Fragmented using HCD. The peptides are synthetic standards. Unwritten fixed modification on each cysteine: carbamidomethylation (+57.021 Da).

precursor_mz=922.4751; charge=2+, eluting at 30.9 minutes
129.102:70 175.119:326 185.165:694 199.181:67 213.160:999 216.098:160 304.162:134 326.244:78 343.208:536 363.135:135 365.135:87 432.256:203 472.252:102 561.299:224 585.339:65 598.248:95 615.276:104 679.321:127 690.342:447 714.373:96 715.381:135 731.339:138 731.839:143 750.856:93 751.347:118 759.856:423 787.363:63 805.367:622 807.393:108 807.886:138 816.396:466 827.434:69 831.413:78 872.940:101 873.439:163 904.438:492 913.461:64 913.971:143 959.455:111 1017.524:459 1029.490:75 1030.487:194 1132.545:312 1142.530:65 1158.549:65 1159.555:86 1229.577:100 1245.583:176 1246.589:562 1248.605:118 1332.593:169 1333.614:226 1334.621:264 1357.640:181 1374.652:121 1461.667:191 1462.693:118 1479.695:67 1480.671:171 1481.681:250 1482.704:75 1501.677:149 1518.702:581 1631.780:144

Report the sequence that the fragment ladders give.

The precursor ion (m/z 922.4751, charge 2+) has a neutral mass of 1842.936 Da.

In the y series, reading runs from the C-terminus and begins at water plus a proton (19.018):
y1 175.119: +156.101 = R
y2 304.162: +129.043 = E
y3 432.256: +128.094 = K
y4 561.299: +129.043 = E
y5 690.342: +129.043 = E
y6 805.367: +115.025 = D
y7 904.438: +99.071 = V
y8 1017.524: +113.086 = L/I
y9 1132.545: +115.021 = D
y10 1246.589: +114.044 = N
y11 1374.652: +128.063 = Q
y13 1518.702: +144.050 = a gap that may be G + S (this step gives no order)
y14 1631.780: +113.078 = L/I
End of the y ladder to MH+: 212.16 = a gap that may be L/I + V (this step gives no order)

The b ions, taken from the N-terminus, build up from a proton (1.007):
b2 213.160: +212.153 = a gap that may be L/I + V (this step gives no order)
b3 326.244: +113.084 = L/I
b 827.434: +501.190 = residues not identified by this step

Reading, N- to C-terminus: [212.153]L[144.050]QNDLVDEEKER (unresolved stretches are given as masses). L is written for L/I.

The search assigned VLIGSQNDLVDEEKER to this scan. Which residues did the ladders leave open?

212.153 Da is VL, whose residues add up to 212.152.
144.050 Da is GS, whose residues add up to 144.053.
The peptide's calculated mass is 1842.932 Da.

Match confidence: secure, 99%
Peak identities:
ion	m/z
y1	175.119
y2	304.162
y3	432.256
y4	561.299
y5	690.342
y6	805.367
y7	904.438
y8	1017.524
y9	1132.545
y10	1246.589
y11	1374.652
y12^2	731.339
y13	1518.702
y13^2	759.856
y14	1631.780
y14^2	816.396
y15^2	872.940
b2	213.160
b3	326.244
b8	827.434
y6-H2O	787.363
y11-NH3^2	679.321
y13-NH3	1501.677
y13-H2O^2	750.856
y13-NH3^2	751.347
y14-H2O^2	807.393
y14-NH3^2	807.886
a2	185.165
p-H2O^2	913.461
internal SQ	216.098
y12^2 M+1	731.839
y15^2 M+1	873.439